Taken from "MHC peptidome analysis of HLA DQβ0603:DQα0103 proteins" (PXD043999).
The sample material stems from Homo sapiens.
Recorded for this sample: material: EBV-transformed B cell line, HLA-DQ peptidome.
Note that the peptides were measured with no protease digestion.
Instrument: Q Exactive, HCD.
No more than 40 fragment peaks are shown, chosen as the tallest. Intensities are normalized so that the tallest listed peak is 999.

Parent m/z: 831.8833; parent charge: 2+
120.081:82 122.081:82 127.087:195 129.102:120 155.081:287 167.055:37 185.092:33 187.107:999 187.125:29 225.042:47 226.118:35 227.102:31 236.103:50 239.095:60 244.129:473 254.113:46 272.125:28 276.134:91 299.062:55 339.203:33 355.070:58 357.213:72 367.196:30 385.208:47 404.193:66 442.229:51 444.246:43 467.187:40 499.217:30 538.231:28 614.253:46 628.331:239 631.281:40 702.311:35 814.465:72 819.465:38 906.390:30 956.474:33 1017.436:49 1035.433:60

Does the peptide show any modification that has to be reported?
Modifications to report: none.

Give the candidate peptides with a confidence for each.
FQQSGTAADEPSSLGPA
Chance of being right: 0.99

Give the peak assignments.
| m/z | ion |
|---|---|
| 187.107 | y2 |
| 244.129 | y3 |
| 155.081 | int GP |
| 628.331 | y7 |
| 127.087 | int GP-CO |
| 276.134 | b2 |
| 120.081 | Imm-F |
| 357.213 | y4 |
| 404.193 | b3 |
| 1035.433 | b10 |
| 442.229 | int PSSLG |
| 1017.436 | b10-H2O |
| 385.208 | int PSSL |
| 254.113 | int PSS-H2O |
| 444.246 | y5 |
| 631.281 | b6-H2O |
| 226.118 | y3-H2O |
| 185.092 | int PS |
| 339.203 | y4-H2O |
| 227.102 | int EP |
| 906.390 | b9 |
| 272.125 | int PSS |

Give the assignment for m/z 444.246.
For m/z 444.246, the assignment is y5: the last 5 residues (SLGPA), charge 1+.